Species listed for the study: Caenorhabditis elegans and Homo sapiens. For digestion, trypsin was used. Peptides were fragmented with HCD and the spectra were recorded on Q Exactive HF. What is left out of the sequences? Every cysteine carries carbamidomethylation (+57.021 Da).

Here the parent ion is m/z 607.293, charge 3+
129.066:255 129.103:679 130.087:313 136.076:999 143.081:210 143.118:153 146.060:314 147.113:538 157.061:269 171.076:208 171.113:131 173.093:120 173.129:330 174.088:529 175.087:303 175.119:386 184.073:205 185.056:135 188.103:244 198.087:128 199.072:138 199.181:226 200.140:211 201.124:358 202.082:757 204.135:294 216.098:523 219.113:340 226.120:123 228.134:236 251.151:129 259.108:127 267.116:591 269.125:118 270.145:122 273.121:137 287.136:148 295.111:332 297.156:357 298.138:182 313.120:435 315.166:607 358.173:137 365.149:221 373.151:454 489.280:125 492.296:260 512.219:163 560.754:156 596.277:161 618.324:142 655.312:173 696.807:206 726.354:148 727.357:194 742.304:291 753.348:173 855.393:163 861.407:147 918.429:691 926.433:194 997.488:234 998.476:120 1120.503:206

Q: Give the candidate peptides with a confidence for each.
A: NSLINSAW(+15.99)GNEEREGK [0.90]

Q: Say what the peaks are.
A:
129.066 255 n/a
129.103 679 y1-H2O
130.087 313 y1-NH3
136.076 999 n/a
143.081 210 n/a
143.118 153 n/a
146.060 314 n/a
147.113 538 y1
157.061 269 n/a
171.076 208 n/a
171.113 131 n/a
173.093 120 n/a
173.129 330 n/a
174.088 529 a2
175.087 303 n/a
175.119 386 n/a
184.073 205 b2-H2O
185.056 135 b2-NH3
188.103 244 n/a
198.087 128 n/a
199.072 138 n/a
199.181 226 n/a
200.140 211 n/a
201.124 358 n/a
202.082 757 b2
204.135 294 y2
216.098 523 n/a
219.113 340 n/a
226.120 123 n/a
228.134 236 n/a
251.151 129 n/a
259.108 127 n/a
267.116 591 n/a
269.125 118 n/a
270.145 122 n/a
273.121 137 internal-NSA
287.136 148 n/a
295.111 332 n/a
297.156 357 b3-H2O
298.138 182 b3-NH3
313.120 435 n/a
315.166 607 b3
358.173 137 n/a
365.149 221 n/a
373.151 454 n/a
489.280 125 y4
492.296 260 n/a
512.219 163 n/a
560.754 156 y9++
596.277 161 y10++
618.324 142 y5
655.312 173 n/a
696.807 206 y12++
726.354 148 n/a
727.357 194 n/a
742.304 291 n/a
753.348 173 y13++
855.393 163 n/a
861.407 147 y7
918.429 691 y8
926.433 194 n/a
997.488 234 n/a
998.476 120 n/a
1120.503 206 y9

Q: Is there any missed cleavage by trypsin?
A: 1, C-terminal to R13.